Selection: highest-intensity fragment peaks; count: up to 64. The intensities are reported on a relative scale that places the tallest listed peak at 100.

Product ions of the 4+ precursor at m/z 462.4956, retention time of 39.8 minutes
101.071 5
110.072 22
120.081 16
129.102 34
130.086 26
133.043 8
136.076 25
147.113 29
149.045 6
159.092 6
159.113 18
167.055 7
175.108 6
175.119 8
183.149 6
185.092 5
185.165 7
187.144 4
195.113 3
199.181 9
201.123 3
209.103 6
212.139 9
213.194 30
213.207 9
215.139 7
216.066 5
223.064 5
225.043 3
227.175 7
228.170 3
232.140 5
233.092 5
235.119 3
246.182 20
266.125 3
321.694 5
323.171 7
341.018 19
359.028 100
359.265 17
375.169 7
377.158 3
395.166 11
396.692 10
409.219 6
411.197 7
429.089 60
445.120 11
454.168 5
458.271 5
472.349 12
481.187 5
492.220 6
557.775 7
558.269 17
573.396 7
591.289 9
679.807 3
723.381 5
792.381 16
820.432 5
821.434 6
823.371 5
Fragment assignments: 147.113 = y1+; 246.182 = y2+; 359.265 = y3+; 472.349 = y4+; 573.396 = y5+; 411.197 = b4+; 558.269 = b5+; 792.381 = b7+; 396.692 = b7++; 557.775 = b10++; 129.102 = y1-H2O+; 130.086 = y1-NH3+; 228.170 = y2-H2O+; 185.092 = b2-H2O+; 679.807 = b12-NH3++; 175.108 = a2+; 323.171 = PPQ internal; 375.169 = C[+57.0215]TL internal; 101.071 = Imm-Q; 110.072 = Imm-H; 120.081 = Imm-F; 133.043 = Imm-C(cam)
Proposed sequence: TTAHFPHPPQC[+57.0215]TLLVK, very high, 99%
Mods: carbamidomethylation on C11 | Error: -1.4 ppm | Share of listed intensity explained: 38% | Bonds covered: 9 of 15 | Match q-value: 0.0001 | From protein: ER membrane protein complex subunit 1 (EMC1, Q8N766) | Observed mass: 1845.953 Da

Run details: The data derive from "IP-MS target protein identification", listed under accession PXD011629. Sample details: material: SDS-PAGE gel band of immunoprecipitate; treatment: immunoprecipitation with monoclonal antibody; extract: antibody pull-down, in-gel digest. Digestion of the proteins employed trypsin. Fragmentation | HCD.